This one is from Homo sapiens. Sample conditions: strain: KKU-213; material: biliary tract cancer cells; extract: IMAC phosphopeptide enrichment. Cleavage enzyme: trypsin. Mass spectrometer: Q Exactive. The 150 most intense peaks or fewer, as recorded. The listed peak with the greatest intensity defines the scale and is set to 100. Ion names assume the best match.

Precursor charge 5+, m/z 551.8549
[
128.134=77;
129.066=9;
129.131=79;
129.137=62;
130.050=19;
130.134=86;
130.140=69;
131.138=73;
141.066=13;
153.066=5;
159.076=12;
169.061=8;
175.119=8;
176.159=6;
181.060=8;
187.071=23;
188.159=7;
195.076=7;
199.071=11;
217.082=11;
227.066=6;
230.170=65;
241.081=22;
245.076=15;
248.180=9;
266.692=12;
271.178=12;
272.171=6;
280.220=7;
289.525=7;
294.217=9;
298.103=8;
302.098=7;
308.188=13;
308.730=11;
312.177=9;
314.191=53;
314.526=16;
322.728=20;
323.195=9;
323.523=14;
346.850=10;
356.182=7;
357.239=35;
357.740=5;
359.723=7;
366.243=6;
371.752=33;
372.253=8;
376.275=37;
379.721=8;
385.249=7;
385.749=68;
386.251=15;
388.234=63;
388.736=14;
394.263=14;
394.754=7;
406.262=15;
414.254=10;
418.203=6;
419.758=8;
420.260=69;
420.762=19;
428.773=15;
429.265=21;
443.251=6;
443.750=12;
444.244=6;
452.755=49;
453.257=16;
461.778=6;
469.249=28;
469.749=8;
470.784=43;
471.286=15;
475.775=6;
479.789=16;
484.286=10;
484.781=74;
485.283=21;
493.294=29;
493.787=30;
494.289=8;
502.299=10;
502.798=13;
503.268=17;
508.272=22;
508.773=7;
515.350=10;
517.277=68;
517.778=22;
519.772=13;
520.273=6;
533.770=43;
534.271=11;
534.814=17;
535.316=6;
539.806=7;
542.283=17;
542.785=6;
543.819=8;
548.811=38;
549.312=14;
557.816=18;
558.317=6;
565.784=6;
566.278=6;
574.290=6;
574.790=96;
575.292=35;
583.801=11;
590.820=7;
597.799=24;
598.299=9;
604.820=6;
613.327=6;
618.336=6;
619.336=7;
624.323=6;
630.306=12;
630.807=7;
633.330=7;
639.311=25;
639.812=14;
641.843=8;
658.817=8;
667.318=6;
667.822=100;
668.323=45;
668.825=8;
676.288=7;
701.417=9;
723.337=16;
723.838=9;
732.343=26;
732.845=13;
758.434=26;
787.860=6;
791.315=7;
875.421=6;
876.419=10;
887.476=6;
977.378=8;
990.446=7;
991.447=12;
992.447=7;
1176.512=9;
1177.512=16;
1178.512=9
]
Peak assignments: 128.13 = reporter | 129.13 = reporter | 129.14 = reporter | 130.13 = reporter | 130.14 = reporter | 131.14 = reporter | 159.08 = internal EG-28 | 169.06 = internal EG-18 | 187.07 = internal EG | 217.08 = internal ED-28 | 227.07 = internal ED-18 | 230.17 = whole tag | 245.08 = internal ED | 266.69 = y2(2+) | 294.22 = b1(2+) | 302.10 = internal GED | 322.73 = b2(2+) | 357.24 = b3-98(2+) | 357.74 = b3-98(2+) 13C | 359.72 = y4(2+) | 376.28 = y1 | 379.72 = y5-17(2+) | 385.75 = b4-98(2+) | 386.25 = b4-98(2+) 13C | 388.23 = y5(2+) | 388.74 = y5(2+) 13C | 443.75 = y6-18(2+) | 444.24 = y6-17(2+) | 452.76 = y6(2+) | 453.26 = y6(2+) 13C | 469.25 = b5-98(2+) | 469.75 = b5-98(2+) 13C | 508.27 = y7-18(2+) | 508.77 = y7-18(2+) 13C | 515.35 = y2-17 | 517.28 = y7(2+) | 517.78 = y7(2+) 13C | 533.77 = b6-98(2+) | 534.27 = b6-98(2+) 13C | 565.78 = y8-18(2+) | 566.28 = y8-17(2+) | 574.79 = y8(2+) | 575.29 = y8(2+) 13C | 597.80 = b7-98(2+) | 598.30 = b7-98(2+) 13C | 630.31 = y9-18(2+) | 630.81 = y9-18(2+) 13C | 639.31 = y9(2+) | 639.81 = y9(2+) 13C | 658.82 = y10-18(2+) | 667.82 = y10(2+) | 668.32 = y10(2+) 13C | 668.83 = y10(2+) 13C2 | 701.42 = y4-17 | 723.34 = y11-18(2+) | 723.84 = y11-18(2+) 13C | 732.34 = y11(2+) | 732.85 = y11(2+) 13C | 758.43 = y5-17 | 787.86 = y12-17(2+) | 887.48 = y6-17
Call: (tmt)-K(tmt)GS(ph)GS(ph)EQEGEDEEGGERK(tmt), probability 0.99
PTMs: a TMT 6/10/11-plex tag on the N-terminus, a TMT 6/10/11-plex tag on K1, phosphorylation on S3, phosphorylation on S5 and a TMT 6/10/11-plex tag on K18 | Chemical formula: C97[13C]12H180N27[15N]3O48P2 | Precursor error: +0.9 ppm | Cleavages seen: 12 of 17 | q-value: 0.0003 | Protein: RNA polymerase-associated protein CTR9 homolog (CTR9, Q6PD62) | Species: Homo sapiens | Order not fixed by the main ion series: S3-Q7, G15-E16